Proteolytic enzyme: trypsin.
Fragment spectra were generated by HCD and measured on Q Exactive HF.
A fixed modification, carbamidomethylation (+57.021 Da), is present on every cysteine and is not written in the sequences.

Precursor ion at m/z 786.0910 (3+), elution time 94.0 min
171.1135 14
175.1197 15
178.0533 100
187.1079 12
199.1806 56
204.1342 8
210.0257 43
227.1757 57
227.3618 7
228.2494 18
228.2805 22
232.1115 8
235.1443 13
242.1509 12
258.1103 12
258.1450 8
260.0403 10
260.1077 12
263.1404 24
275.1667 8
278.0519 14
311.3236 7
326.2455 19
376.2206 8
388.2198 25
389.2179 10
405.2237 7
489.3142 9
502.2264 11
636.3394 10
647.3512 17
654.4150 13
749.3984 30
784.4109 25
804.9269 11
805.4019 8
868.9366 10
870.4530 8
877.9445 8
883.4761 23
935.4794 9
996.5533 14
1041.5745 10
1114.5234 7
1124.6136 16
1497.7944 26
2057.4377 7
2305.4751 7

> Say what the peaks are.
- y1, 175.1197
- y6, 647.3512
- y7, 784.4109
- y8, 883.4761
- y9, 996.5533
- y10, 1124.6136
- y11++, 636.3394
- y13, 1497.7944
- y13++, 749.3984
- y15++, 877.9445
- b2, 227.1757
- b3, 326.2455
- b4, 489.3142
- y14-NH3++, 805.4019
- y15-H2O++, 868.9366
- a2, 199.1806
- VY-CO internal, 235.1443
- IQ internal, 242.1509
- QE internal, 258.1103
- VY internal, 263.1404
- FQI internal, 389.2179

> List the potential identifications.
IIVYIQEPEFQIVHTGNTVR (prob. 90%)